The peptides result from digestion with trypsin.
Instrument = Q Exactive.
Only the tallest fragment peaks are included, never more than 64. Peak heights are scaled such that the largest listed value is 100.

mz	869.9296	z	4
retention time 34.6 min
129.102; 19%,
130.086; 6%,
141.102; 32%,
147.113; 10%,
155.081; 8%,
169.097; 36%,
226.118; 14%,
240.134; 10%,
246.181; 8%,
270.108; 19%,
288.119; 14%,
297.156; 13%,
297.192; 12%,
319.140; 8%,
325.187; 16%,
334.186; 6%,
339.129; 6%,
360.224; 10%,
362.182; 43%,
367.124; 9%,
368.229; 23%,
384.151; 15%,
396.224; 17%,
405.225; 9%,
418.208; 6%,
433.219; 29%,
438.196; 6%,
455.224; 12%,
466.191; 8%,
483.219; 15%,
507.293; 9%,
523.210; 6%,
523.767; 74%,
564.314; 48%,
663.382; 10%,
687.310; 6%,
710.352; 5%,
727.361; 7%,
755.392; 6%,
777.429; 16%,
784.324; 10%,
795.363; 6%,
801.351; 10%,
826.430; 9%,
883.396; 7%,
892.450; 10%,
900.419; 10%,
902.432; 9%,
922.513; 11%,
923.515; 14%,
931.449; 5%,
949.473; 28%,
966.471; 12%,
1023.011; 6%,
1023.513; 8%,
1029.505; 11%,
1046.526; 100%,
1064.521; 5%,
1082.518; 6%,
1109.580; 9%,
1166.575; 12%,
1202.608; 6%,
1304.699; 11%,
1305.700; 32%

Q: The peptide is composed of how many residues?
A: The peptide has 33 residues.

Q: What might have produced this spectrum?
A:
1. APAGVTTEVKSVEMHHEQLTEGVPGDNVGFNVK | confident

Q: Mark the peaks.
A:
129.102  y(1)-H2O
130.086  y(1)-NH3
141.102  a(2)
147.113  y(1)
155.081  internal PG
169.097  b(2)
226.118  internal PAG
240.134  b(3)
246.181  y(2)
270.108  internal PGD
288.119  internal TEG
297.156  b(4)
319.140  internal GFN
325.187  internal PAGV
360.224  y(3)
368.229  a(5)
384.151  internal PGDN
396.224  b(5)
418.208  internal NVGF
483.219  internal PGDNV
507.293  y(4)
523.767  y(10)++
564.314  y(5)
663.382  y(6)
727.361  b(8)
777.429  y(7)
826.430  b(9)
892.450  y(8)
902.432  b(17)++
949.473  y(9)
966.471  b(18)++
1023.011  b(19)++
1023.513  b(19)++ isotope
1029.505  y(10)-NH3
1046.526  y(10)
1064.521  b(20)-H2O++
1166.575  b(22)++
1202.608  y(12)